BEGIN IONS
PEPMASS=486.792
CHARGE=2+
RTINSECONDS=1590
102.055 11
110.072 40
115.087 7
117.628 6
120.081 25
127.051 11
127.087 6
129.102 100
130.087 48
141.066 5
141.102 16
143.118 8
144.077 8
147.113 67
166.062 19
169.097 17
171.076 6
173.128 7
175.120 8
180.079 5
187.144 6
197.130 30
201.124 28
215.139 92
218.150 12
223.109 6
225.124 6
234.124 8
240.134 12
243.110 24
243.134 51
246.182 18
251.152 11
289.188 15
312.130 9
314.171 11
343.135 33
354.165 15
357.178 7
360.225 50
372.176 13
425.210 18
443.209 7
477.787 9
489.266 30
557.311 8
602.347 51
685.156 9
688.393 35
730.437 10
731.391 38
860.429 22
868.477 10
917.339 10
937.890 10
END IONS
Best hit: ELKLENVK
Chance of being right: 99%
Calculated monoisotopic mass: 971.5651 Da | Share of listed intensity explained: 48% | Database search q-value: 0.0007 | Protein: Methionine--tRNA ligase (metG, S5ZL14)
What each peak is:
a1 102.055
y1-H2O 129.102
y1-NH3 130.087
y1 147.113
a2 215.139
b2-H2O 225.124
b2 243.134
y2 246.182
int. LEN 357.178
y3 360.225
precursor-H2O++ 477.787
y4 489.266
y5 602.347
y6 730.437

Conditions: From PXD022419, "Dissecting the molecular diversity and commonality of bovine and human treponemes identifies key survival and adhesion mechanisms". Experimental condition: organism: Treponema pedis; material: cell pellet. The protein sample was treated with trypsin for digestion. Mass spectrometer: Q Exactive.